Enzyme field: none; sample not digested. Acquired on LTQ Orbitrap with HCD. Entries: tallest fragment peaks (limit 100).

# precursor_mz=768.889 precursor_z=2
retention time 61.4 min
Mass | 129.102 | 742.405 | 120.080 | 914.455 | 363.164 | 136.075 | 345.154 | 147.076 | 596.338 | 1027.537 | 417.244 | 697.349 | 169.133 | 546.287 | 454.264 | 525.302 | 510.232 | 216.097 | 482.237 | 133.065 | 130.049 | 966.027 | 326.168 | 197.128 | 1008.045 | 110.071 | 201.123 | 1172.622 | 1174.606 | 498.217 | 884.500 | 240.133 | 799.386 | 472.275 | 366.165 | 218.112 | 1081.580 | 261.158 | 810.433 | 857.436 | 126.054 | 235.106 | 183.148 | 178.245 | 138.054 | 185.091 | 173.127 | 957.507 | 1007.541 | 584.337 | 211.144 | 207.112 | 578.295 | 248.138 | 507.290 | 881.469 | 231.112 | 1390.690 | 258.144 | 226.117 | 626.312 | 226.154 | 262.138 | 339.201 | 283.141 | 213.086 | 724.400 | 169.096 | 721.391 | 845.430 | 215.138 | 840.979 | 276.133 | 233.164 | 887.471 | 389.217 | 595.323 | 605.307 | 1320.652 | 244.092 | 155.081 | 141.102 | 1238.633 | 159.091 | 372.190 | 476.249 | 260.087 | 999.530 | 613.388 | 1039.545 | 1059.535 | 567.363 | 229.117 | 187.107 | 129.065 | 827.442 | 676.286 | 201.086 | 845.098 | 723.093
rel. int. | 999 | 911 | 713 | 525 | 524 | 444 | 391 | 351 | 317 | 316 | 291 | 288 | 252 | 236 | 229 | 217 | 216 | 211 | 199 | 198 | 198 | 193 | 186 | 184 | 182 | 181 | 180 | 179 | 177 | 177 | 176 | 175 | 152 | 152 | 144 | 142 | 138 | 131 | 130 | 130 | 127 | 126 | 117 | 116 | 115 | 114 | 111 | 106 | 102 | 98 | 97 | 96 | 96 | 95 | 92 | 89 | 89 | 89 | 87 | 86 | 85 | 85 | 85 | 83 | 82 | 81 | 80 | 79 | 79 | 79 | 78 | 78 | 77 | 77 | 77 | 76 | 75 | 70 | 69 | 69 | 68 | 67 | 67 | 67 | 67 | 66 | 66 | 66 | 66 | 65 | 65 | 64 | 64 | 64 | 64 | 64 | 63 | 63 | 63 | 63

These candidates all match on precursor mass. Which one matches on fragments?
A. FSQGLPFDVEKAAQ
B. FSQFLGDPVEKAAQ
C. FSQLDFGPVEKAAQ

Option: B; peptide: FSQFLGDPVEKAAQ. The number of matched b and y ions is 8 for A, 13 for B and 10 for C.

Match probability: 99%
Assignments: 120.080 is imm(F), 129.065 is y(1)-H2O, 130.049 is y(1)-NH3, 147.076 is y(1), 201.086 is y(2)-NH3, 207.112 is a(2), 218.112 is y(2), 235.106 is b(2), 326.168 is internal-PVE, 345.154 is b(3)-H2O, 363.164 is b(3), 389.217 is internal-QFL, 417.244 is y(4), 454.264 is internal-PVEK, 476.249 is internal-SQFL, 482.237 is a(4), 510.232 is b(4), 525.302 is internal-PVEKA, 546.287 is y(5), 596.338 is internal-PVEKAA, 605.307 is b(5)-H2O, 724.400 is y(7)-H2O, 742.405 is y(7), 857.436 is y(8), 914.455 is y(9), 1027.537 is y(10), 1174.606 is y(11), 1390.690 is b(13)